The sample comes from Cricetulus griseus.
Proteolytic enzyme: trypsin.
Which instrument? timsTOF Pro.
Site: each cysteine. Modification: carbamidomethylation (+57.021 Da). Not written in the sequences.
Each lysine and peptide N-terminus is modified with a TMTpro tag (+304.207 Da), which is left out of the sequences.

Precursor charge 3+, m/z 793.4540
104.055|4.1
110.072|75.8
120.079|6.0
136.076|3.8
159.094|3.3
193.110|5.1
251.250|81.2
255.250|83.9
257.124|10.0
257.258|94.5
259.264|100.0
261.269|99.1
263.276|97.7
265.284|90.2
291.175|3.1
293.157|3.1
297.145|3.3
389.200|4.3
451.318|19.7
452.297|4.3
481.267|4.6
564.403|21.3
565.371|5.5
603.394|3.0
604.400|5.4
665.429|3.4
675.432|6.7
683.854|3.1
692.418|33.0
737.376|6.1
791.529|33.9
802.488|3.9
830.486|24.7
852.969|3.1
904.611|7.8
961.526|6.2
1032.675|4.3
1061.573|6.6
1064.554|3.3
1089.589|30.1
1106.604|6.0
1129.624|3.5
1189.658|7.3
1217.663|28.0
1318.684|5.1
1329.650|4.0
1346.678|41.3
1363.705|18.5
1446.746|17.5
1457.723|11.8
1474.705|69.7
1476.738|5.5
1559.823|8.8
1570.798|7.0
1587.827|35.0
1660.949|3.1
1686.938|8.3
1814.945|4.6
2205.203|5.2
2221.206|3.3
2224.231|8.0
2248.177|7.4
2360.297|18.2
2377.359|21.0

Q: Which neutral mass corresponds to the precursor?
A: First m/z − 1.00728, then × 3: 2377.340 Da.

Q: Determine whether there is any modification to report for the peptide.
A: No.

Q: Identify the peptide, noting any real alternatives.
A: FLQHMQQEQIVQIK - almost certain

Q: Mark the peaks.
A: 104.055: imm(M) | 110.072: imm(H) | 120.079: imm(F) | 451.318: y1 | 481.267: b5++ | 564.403: y2 | 565.371: b2 | 665.429: a3 | 675.432: y3-NH3 | 791.529: y4 | 802.488: a4 | 830.486: b4 | 904.611: y5 | 961.526: b5 | 1032.675: y6 | 1089.589: b6 | 1217.663: b7 | 1318.684: a8 | 1329.650: b8-NH3 | 1346.678: b8 | 1457.723: b9-NH3 | 1559.823: a10 | 1570.798: b10-NH3 | 1587.827: b10 | 1814.945: b12

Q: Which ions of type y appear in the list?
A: y1, y2, y4, y5 and y6.